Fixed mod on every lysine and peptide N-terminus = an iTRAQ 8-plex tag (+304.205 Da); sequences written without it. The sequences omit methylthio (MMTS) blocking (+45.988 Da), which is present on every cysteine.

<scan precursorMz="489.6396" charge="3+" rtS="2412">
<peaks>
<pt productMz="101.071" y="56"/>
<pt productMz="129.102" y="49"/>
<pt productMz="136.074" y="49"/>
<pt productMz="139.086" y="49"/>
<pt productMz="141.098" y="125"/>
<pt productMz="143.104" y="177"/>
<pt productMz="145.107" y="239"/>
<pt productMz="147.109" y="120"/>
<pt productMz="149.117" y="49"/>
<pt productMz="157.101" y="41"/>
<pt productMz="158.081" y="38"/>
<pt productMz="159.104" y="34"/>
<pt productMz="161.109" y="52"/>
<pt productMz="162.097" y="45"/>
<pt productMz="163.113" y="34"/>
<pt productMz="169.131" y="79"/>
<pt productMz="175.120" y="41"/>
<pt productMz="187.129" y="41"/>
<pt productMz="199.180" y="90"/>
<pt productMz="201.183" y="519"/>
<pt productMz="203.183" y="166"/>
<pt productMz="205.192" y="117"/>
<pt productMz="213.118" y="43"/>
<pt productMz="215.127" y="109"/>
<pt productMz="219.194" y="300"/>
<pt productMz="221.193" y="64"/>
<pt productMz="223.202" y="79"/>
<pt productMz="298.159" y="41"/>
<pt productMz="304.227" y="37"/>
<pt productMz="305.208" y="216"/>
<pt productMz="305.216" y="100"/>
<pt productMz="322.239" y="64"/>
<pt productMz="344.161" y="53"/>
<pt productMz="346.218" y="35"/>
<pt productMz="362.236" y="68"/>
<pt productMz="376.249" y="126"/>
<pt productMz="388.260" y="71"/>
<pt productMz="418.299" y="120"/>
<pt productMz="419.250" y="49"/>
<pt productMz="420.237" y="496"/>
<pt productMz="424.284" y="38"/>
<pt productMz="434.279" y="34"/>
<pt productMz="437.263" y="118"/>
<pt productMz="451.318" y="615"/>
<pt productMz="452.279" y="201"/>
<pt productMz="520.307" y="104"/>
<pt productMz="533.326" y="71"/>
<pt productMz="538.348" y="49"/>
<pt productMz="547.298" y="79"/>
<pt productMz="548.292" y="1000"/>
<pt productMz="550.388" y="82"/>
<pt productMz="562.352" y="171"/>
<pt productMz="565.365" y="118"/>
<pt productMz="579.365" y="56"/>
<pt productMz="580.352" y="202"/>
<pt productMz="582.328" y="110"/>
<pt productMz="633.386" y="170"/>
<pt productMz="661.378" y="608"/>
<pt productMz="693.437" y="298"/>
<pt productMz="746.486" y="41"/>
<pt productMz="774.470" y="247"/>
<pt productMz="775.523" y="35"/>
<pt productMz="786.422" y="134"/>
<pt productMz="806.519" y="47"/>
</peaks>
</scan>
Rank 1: DQILLEK, probability 0.50 / DQLLLEK, probability 0.50
I/L variants: identical fragment masses.
Measured neutral mass: 1465.897 Da
Peak identities for the first candidate: 548.292 [b2], 451.318 [y1], 661.378 [b3], 420.237 [b1], 693.437 [y3], 774.470 [b4], 305.208 [tag ion], 580.352 [y2], 562.352 [y2-18], 633.386 [a3], 520.307 [a2], 101.071 [immonium Q], 806.519 [y4]

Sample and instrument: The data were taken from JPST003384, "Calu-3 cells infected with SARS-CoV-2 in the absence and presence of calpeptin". Taxon: Homo sapiens. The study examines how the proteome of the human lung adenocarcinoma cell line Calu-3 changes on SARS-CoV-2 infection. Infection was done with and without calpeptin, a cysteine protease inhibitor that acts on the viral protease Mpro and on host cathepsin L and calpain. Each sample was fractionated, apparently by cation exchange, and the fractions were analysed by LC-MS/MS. Recorded for this sample: strain: Calu-3; material: cells. The proteins underwent trypsin digestion. Instrument: TripleTOF 5600.